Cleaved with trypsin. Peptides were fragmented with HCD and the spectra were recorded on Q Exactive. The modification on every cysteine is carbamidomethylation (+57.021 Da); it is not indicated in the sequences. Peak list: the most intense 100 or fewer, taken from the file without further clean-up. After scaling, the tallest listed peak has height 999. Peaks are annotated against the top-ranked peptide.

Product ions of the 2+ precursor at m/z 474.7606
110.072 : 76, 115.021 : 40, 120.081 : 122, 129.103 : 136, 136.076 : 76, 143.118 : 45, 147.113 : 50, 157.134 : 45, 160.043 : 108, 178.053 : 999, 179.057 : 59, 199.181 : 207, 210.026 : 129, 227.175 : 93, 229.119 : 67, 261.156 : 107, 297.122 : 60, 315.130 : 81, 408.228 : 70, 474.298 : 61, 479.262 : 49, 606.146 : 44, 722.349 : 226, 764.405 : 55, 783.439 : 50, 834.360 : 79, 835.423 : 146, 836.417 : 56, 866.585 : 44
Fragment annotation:
mz,ion
120.081,imm(F)
129.103,y(1)-H2O
147.113,y(1)
199.181,a(2)
227.175,b(2)
261.156,y(2)
297.122,int. ENA-H2O
315.130,int. ENA
408.228,y(3)
479.262,y(4)
722.349,y(6)
Leading candidate: ILENAFNK [confident, 99%]
Mods: none; Chemical formula: C43H69N11O13; Theoretical neutral mass: 947.5076 Da; Precursor mass error: -1.0 ppm; Matched intensity: 36%; Cleavages seen: 5 of 7